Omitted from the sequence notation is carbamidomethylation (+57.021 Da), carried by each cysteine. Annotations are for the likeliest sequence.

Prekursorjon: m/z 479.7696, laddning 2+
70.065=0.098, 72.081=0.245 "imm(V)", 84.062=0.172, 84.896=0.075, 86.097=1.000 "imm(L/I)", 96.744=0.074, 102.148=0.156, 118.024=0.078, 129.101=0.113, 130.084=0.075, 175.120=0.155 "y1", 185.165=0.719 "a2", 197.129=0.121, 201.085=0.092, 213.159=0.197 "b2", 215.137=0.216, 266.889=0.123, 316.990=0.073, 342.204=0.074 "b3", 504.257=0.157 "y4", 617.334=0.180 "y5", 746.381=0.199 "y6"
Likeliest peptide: LVELTNNR
Est. probability: 0.99
Modifications: none
Calculated monoisotopic mass: 957.5243 Da
Precursor error: +0.3 ppm
Bond coverage: 4 of 7
Protein: Lipid II isoglutaminyl synthase (glutamine-hydrolyzing) subunit MurT (murT, Q8DNZ9)
Protein positions: 244-251
Species: Streptococcus pneumoniae
Precursor neutral mass: 957.525 Da

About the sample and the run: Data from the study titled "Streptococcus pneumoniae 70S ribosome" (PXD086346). The sample was obtained from Streptococcus pneumoniae TIGR4. Sample details: strain: TIGR4; material: purified 70S ribosome; extract: in-gel trypsin digest, three gel slices. Digested with trypsin. Measurements were performed with Q Exactive HF as the instrument.